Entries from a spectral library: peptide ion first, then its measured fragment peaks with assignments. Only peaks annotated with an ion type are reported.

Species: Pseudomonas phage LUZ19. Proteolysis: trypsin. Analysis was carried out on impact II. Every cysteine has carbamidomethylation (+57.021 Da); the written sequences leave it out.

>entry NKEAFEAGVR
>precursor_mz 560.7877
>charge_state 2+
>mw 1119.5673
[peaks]
1) 878.436; 999 [y8]
2) 749.391; 833 [y7]
3) 678.355; 322 [y6]
4) 226.116; 250 [b2-NH3]
5) 402.245; 245 [y4]
6) 503.768; 185 [y9++]
7) 860.421; 184 [y8-H2O]
8) 552.272; 183 [precursor-NH3++]
9) 372.186; 162 [b3]
10) 732.364; 119 [y7-NH3]
11) 331.206; 106 [y3]
12) 531.287; 105 [y5]
13) 443.221; 91 [b4]
14) 314.183; 74 [y3-NH3]
$$$$
Probability correct: 99%

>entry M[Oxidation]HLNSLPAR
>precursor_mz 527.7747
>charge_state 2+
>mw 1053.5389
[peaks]
1) 770.450; 999 [y7]
2) 657.368; 899 [y6]
3) 285.098; 387 [b2]
4) 343.204; 268 [y3]
5) 454.259; 263 [y8++]
6) 334.185; 226 [b3-CH4SO]
7) 495.778; 217 [precursor-CH4SO++]
8) 175.116; 182 [y1]
9) 543.320; 173 [y5]
10) 398.182; 158 [b3]
11) 326.176; 155 [y3-NH3]
12) 257.103; 140 [a2]
13) 432.206; 107 [b8-NH3++]
14) 456.289; 99 [y4]
15) 640.338; 87 [y6-NH3]
$$$$
Probability correct: 99%